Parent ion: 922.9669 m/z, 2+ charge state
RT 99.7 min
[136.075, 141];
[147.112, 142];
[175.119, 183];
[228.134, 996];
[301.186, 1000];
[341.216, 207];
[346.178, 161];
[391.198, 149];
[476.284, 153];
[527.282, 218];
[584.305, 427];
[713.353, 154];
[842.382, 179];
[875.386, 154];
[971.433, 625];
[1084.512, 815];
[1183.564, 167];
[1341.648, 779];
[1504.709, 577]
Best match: GGILYGTVLEEEGPEPGK
ID confidence: 99%
Modified residues: none
Share of listed intensity explained: 89%
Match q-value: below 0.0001
Order taken from the database: G1-I3, G6-T7, P14-E15, P16-G17
Peak assignments:
[136.075, 141] "immonium Y";
[147.112, 142] "y1";
[175.119, 183] "n/a";
[228.134, 996] "b3";
[301.186, 1000] "y3";
[341.216, 207] "b4";
[346.178, 161] "n/a";
[391.198, 149] "n/a";
[476.284, 153] "n/a";
[527.282, 218] "y5";
[584.305, 427] "y6";
[713.353, 154] "y7";
[842.382, 179] "y8";
[875.386, 154] "n/a";
[971.433, 625] "y9";
[1084.512, 815] "y10";
[1183.564, 167] "y11";
[1341.648, 779] "y13";
[1504.709, 577] "y14"

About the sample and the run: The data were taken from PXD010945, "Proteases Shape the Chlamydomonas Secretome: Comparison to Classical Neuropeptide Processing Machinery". The sample derives from Chlamydomonas reinhardtii. Experimental condition: material: soluble secretome of mating gametes; extract: SDS-PAGE gel slice, tryptic digest. The sample was digested using trypsin. Analysis was carried out on Orbitrap Fusion.